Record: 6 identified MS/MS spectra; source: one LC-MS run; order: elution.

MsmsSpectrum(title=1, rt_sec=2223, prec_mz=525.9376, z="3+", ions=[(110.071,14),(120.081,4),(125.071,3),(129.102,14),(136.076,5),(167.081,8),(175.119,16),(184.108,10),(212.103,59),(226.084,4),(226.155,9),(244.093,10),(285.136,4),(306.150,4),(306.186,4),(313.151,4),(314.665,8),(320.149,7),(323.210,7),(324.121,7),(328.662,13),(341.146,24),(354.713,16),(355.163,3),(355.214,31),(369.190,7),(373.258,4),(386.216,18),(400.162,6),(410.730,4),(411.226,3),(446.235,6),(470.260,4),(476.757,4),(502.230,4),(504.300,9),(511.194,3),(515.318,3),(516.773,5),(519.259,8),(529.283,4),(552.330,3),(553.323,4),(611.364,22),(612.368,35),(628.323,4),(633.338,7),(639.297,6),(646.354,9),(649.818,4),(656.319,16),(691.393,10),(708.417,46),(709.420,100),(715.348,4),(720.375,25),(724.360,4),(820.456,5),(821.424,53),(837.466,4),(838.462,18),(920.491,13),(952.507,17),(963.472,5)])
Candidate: KQDFHVTSEMVVR
Confidence in the match: 0.99
Not ruled out: n/a
Modified residues: none
Measured neutral mass: 1574.791 Da
Fragment ions:
175.119  y1 +R
373.258  y3 +VV
504.300  y4 +M
633.338  y5 +E
720.375  y6 +S
821.424  y7 +T
920.491  y8 +V
529.283  y9^2 +H
724.360  y12^2 +QDF
519.259  b4
656.319  b5 +H
328.662  b5^2
715.348  y12-H2O^2
120.081  b2-H2O^2
355.163  b3-NH3
502.230  b4-NH3
639.297  b5-NH3
320.149  b5-NH3^2
369.190  b6-H2O^2
628.323  a5
400.162  DFH internal
110.071  imm(H)

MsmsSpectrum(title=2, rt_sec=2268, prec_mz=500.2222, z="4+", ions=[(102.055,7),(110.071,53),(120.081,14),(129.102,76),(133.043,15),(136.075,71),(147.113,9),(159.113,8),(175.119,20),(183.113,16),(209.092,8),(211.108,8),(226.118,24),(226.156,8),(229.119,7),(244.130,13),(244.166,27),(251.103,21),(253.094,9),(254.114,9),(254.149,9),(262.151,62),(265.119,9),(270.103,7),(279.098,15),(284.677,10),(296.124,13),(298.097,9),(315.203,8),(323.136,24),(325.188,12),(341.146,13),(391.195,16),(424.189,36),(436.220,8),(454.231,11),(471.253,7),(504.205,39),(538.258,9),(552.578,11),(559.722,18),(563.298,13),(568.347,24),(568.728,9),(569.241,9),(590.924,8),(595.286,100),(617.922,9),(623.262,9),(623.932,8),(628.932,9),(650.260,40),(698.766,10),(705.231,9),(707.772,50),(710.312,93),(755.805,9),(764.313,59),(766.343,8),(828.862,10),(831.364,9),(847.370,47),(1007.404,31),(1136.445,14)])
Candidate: LNDKLDYEC(+57.02)HDGFESR
Confidence in the match: 0.99
Not ruled out: n/a
Modified residues: carbamidomethylation on C9
Measured neutral mass: 1996.860 Da
Fragment ions:
175.119  y1 +R
262.151  y2 +S
391.195  y3 +E
538.258  y4 +F
595.286  y5 +G
710.312  y6 +D
847.370  y7 +H
424.189  y7^2
1007.404  y8 +C(+57.02)
504.205  y8^2
1136.445  y9 +E
568.728  y9^2
650.260  y10^2 +Y
707.772  y11^2 +D
764.313  y12^2 +L
552.578  y13^3 +K
590.924  y14^3 +D
628.932  y15^3 +N
471.253  b4
559.722  y9-H2O^2
698.766  y11-H2O^2
755.805  y12-NH3^2
211.108  b2-NH3
454.231  b4-NH3
229.119  LD internal
244.130  DK internal
251.103  DY-CO internal
253.094  HD internal
270.103  C(+57.02)H-CO internal
279.098  DY internal
298.097  C(+57.02)H internal
102.055  imm(E)
110.071  imm(H)
120.081  imm(F)
133.043  imm(C(cam))
136.075  imm(Y)

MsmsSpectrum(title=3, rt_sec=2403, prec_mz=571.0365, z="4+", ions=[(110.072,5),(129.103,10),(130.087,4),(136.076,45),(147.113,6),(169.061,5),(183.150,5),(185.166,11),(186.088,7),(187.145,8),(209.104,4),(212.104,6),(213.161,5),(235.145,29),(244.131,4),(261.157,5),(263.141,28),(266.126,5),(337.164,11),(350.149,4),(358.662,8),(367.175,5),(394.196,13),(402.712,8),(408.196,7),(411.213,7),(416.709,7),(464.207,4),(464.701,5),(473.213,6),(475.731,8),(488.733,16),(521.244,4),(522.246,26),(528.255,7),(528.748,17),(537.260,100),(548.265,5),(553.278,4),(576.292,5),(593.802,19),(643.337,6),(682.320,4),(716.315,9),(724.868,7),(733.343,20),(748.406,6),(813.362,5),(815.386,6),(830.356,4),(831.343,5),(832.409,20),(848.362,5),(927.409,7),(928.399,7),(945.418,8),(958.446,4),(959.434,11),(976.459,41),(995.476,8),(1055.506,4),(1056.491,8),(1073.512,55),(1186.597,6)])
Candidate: LVAQEYYEVLDHC(+57.02)SSILNK
Confidence in the match: 0.90
Not ruled out: n/a
Modified residues: carbamidomethylation on C13
Measured neutral mass: 2280.117 Da
Fragment ions:
147.113  y1 +K
261.157  y2 +N
411.213  y7^2
1073.512  y9 +DH
537.260  y9^2
1186.597  y10 +L
593.802  y10^2
643.337  y11^2 +V
213.161  b2 +LV
129.103  y1-H2O
130.087  y1-NH3
244.131  y2-NH3
1055.506  y9-H2O
1056.491  y9-NH3
528.255  y9-H2O^2
528.748  y9-NH3^2
185.166  a2
110.072  imm(H)
136.076  imm(Y)

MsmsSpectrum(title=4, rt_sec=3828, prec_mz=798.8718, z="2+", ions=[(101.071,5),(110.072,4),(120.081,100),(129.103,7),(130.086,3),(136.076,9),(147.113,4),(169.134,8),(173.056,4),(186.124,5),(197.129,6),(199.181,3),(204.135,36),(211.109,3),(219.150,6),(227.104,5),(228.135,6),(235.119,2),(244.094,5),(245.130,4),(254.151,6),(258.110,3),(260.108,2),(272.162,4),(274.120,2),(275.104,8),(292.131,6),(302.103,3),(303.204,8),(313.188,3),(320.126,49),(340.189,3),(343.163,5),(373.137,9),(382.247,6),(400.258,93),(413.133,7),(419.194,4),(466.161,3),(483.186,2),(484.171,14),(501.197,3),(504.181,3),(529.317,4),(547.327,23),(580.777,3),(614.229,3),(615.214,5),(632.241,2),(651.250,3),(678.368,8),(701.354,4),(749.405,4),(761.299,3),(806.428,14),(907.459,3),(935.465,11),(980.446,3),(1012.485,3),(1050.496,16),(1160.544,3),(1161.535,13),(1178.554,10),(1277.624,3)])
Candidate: DGFVQDEGAMFPVGK
Confidence in the match: 0.99
Not ruled out: n/a
Modified residues: none
Measured neutral mass: 1595.729 Da
Fragment ions:
147.113  y1 +K
204.135  y2 +G
303.204  y3 +V
400.258  y4 +P
547.327  y5 +F
678.368  y6 +M
749.405  y7 +A
806.428  y8 +G
935.465  y9 +E
1050.496  y10 +D
1178.554  y11 +Q
1277.624  y12 +V
173.056  b2 +DG
320.126  b3 +F
419.194  b4 +V
129.103  y1-H2O
130.086  y1-NH3
186.124  y2-H2O
382.247  y4-H2O
1160.544  y11-H2O
1161.535  y11-NH3
580.777  y11-H2O^2
292.131  a3
169.134  PV-CO internal
197.129  PV internal
228.135  VQ internal
244.094  QD internal
245.130  FP internal
254.151  PVG internal
258.110  EGA internal
260.108  GAM internal
343.163  VQD internal
373.137  QDE internal
101.071  imm(Q)
120.081  imm(F)

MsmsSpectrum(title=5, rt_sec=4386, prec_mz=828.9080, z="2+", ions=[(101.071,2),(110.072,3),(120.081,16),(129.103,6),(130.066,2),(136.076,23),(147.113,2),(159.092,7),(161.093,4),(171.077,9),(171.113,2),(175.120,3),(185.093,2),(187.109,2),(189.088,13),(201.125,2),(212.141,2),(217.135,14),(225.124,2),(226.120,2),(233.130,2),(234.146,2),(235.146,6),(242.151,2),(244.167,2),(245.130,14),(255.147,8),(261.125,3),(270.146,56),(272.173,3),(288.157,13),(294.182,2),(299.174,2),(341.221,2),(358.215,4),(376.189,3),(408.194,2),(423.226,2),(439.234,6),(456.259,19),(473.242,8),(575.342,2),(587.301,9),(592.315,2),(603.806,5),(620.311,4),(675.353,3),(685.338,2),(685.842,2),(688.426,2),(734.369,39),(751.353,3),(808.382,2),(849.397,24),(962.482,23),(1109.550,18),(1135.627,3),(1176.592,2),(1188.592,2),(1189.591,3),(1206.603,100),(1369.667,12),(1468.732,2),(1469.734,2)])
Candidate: TSVYPFLDFMPSPR
Confidence in the match: 0.99
Not ruled out: n/a
Modified residues: none
Measured neutral mass: 1655.801 Da
Fragment ions:
175.120  y1 +R
272.173  y2 +P
456.259  y4 +PS
587.301  y5 +M
734.369  y6 +F
849.397  y7 +D
962.482  y8 +L
1109.550  y9 +F
1206.603  y10 +P
603.806  y10^2
1369.667  y11 +Y
685.338  y11^2
1468.732  y12 +V
189.088  b2 +TS
288.157  b3 +V
255.147  y2-NH3
439.234  y4-NH3
1188.592  y10-H2O
171.077  b2-H2O
270.146  b3-H2O
161.093  a2
185.093  PS internal
187.109  SV internal
217.135  PF-CO internal
233.130  YP-CO internal
245.130  PF internal
261.125  YP internal
358.215  PFL internal
376.189  FLD internal
408.194  YPF internal
473.242  PFLD internal
620.311  PFLDF internal
751.353  PFLDFM internal
120.081  imm(F)
136.076  imm(Y)
685.842  y11^2 isotope
1189.591  y10-H2O isotope
1469.734  y12 isotope

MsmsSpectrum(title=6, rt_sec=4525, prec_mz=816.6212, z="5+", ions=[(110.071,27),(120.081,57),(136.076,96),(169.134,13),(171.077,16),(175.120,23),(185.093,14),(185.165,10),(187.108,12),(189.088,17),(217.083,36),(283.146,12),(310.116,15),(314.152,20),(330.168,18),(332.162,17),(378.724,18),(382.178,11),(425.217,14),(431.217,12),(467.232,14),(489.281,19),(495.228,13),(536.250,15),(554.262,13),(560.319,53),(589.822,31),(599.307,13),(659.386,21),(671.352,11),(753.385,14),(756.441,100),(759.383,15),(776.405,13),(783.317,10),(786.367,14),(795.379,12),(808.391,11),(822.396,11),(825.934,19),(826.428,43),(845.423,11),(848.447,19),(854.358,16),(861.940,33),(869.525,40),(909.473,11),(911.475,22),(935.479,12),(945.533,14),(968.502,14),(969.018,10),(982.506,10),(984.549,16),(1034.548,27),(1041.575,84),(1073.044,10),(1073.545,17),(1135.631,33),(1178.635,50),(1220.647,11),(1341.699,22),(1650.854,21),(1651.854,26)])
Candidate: TDLTSVSVFVDHHLVPSFYLVAFYYHGDIPVANSLR
Confidence in the match: 0.99
Not ruled out: n/a
Modified residues: none
Measured neutral mass: 4078.070 Da
Fragment ions:
175.120  y1 +R
489.281  y4 +NSL
560.319  y5 +A
659.386  y6 +V
756.441  y7 +P
378.724  y7^2
869.525  y8 +I
984.549  y9 +D
1041.575  y10 +G
1178.635  y11 +H
589.822  y11^2
1341.699  y12 +Y
671.352  y12^2
826.428  y14^2 +FY
861.940  y15^2 +A
911.475  y16^2 +V
217.083  b2 +TD
330.168  b3 +L
431.217  b4 +T
776.405  b14^2
1650.854  b15 +V
825.934  b15^2
1073.044  b19^2
599.307  b6-H2O
982.506  b18-H2O^2
189.088  a2
185.093  PS internal
187.108  SV internal
310.116  HGD internal
314.152  PSF-H2O internal
332.162  PSF internal
382.178  AFY internal
495.228  PSFY internal
110.071  imm(H)
120.081  imm(F)
136.076  imm(Y)
1073.545  b19^2 isotope
1651.854  b15 isotope

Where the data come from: The sample originates from Zalophus californianus. Experimental condition: material: plasma, undepleted. Digestion of the proteins employed trypsin. Measurements were performed with Orbitrap Fusion Lumos as the instrument.